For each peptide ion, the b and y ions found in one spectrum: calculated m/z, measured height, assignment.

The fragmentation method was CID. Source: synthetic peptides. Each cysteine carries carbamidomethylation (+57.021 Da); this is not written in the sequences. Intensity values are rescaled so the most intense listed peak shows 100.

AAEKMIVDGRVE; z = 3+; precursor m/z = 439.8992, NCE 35
143.08 / 6 <b2>, 148.06 / 4 <y1>
247.13 / 1 <y2>, 272.12 / 2 <b3>
288.14 / 17 <y5++>, 322.68 / 7 <b6++>
337.68 / 20 <y6++>, 372.21 / 36 <b7++>
394.22 / 3 <y7++>, 400.22 / 3 <b4>
403.23 / 2 <y3>, 429.72 / 15 <b8++>
459.74 / 1 <y8++>, 460.25 / 20 <y4>
523.79 / 7 <y9++>, 531.26 / 5 <b5>
536.28 / 3 <b10++>, 575.28 / 100 <y5>
585.82 / 7 <b11++>, 588.31 / 67 <y10++>
623.83 / 9 <y11++>, 644.34 / 55 <b6>
674.35 / 10 <y6>, 743.41 / 9 <b7>

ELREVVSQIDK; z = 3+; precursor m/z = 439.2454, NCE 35
147.11 / 2 <y1>, 252.14 / 1 <y4++>
262.14 / 6 <y2>, 295.66 / 36 <y5++>
314.18 / 3 <b5++>, 345.20 / 25 <y6++>
363.71 / 8 <b6++>, 375.22 / 12 <y3>
399.24 / 5 <b3>, 407.23 / 2 <b7++>
503.28 / 11 <y4>, 528.28 / 2 <b4>
537.30 / 3 <y9++>, 585.31 / 1 <b10++>
590.31 / 100 <y5>, 627.35 / 4 <b5>
689.38 / 19 <y6>, 726.41 / 2 <b6>

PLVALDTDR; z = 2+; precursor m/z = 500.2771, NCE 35
175.12 / 5 <y1>, 211.14 / 46 <b2>
290.15 / 1 <y2>, 310.21 / 28 <b3>
381.25 / 21 <b4>, 391.19 / 15 <y3>
395.21 / 3 <y7++>, 494.33 / 7 <b5>
506.22 / 11 <y4>, 609.36 / 8 <b6>
619.30 / 35 <y5>, 690.34 / 73 <y6>
789.41 / 100 <y7>, 825.44 / 4 <b8>
902.49 / 8 <y8>